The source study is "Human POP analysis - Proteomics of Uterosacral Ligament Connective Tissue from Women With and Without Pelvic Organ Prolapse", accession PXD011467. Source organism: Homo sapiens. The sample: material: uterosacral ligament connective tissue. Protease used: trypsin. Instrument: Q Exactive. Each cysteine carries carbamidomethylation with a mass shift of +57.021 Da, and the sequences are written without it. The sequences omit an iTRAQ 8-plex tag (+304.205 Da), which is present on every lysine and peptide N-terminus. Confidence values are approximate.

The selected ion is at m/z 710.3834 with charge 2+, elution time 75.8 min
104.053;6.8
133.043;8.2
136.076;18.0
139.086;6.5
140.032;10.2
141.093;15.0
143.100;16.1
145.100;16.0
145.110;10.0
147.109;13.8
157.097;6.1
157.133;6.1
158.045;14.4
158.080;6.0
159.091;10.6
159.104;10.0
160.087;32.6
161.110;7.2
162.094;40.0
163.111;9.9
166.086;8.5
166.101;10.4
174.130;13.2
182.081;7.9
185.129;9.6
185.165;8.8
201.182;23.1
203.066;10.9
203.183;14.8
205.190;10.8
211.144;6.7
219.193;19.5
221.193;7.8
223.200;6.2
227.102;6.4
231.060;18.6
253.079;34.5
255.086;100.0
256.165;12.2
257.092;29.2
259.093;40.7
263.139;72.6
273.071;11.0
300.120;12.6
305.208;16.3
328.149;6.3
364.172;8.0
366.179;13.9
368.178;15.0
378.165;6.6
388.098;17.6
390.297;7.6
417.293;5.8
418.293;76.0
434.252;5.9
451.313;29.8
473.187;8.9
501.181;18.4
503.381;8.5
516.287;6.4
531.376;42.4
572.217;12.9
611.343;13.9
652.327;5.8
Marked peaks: y1 = 166.086; y2 = 263.139; int. PSD = 300.120; int. PET = 328.149; y3 = 378.165; a1 = 390.297; b1 = 418.293; a2 = 503.381; b2 = 531.376
Call: LLPETPSDPF
Estimated probability: 0.95
Modified residues: only the fixed ones; Molecular formula: C59[13C]7H102N13[15N]O20; Theoretical neutral mass: 1418.7600 Da; Error: -5.5 ppm; Explained intensity: 22%; Bonds covered: 5 of 9; Protein match: Collagen alpha-1(XII) chain (COL12A1, Q99715); Organism: Homo sapiens; Residues whose order the peaks leave open: P3-S7